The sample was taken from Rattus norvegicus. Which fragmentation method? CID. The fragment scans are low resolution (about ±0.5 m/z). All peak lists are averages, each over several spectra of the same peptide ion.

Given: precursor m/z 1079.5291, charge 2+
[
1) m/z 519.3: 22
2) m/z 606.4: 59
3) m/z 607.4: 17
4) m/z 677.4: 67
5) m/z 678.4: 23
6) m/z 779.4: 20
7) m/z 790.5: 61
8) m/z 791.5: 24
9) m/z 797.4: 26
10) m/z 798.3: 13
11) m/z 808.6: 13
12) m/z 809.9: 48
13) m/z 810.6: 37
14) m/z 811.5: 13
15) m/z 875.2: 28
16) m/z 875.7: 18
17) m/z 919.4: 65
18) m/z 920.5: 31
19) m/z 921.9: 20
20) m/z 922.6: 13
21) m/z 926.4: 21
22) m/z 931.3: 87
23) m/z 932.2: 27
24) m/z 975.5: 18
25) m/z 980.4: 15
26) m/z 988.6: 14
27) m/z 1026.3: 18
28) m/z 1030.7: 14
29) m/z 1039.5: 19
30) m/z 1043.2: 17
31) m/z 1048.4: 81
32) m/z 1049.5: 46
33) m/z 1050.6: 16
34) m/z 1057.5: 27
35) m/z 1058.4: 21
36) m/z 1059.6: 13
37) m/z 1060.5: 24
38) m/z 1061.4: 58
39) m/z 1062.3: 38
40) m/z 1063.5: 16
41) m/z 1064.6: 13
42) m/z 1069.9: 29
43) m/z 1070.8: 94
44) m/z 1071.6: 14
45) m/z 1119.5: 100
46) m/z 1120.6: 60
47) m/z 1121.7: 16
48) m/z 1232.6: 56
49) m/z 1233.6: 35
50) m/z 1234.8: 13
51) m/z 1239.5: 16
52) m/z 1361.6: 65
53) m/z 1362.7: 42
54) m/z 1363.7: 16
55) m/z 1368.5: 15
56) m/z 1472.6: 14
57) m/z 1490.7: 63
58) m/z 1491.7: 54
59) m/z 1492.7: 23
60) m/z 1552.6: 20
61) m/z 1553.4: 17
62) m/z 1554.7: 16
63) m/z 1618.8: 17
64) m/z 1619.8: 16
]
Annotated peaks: 519.3 (y5+) | 606.4 (y6+) | 607.4 (y6+ isotope) | 677.4 (y7+) | 678.4 (y7+ isotope) | 779.4 (b7-H2O+) | 790.5 (y8+) | 791.5 (y8+ isotope) | 797.4 (b7+) | 798.3 (b7+ isotope) | 809.9 (y15++) | 919.4 (y9+) | 920.5 (y9+ isotope) | 926.4 (b8+) | 931.3 (y17++) | 988.6 (y18++) | 1039.5 (b9+) | 1048.4 (y10+) | 1049.5 (y10+ isotope) | 1070.8 (parent-H2O++) | 1119.5 (y11+) | 1120.6 (y11+ isotope) | 1232.6 (y12+) | 1233.6 (y12+ isotope) | 1239.5 (b11+) | 1361.6 (y13+) | 1362.7 (y13+ isotope) | 1368.5 (b12+) | 1490.7 (y14+) | 1491.7 (y14+ isotope) | 1552.6 (b14+) | 1553.4 (b14+ isotope) | 1618.8 (y15+) | 1619.8 (y15+ isotope)
Hits:
1. Q[-17.0265]ADLEKEELAEELASSLSGR (very strong)
Formula: C90H148N24O37 | Monoisotopic mass: 2157.0437 Da | Matched intensity: 70%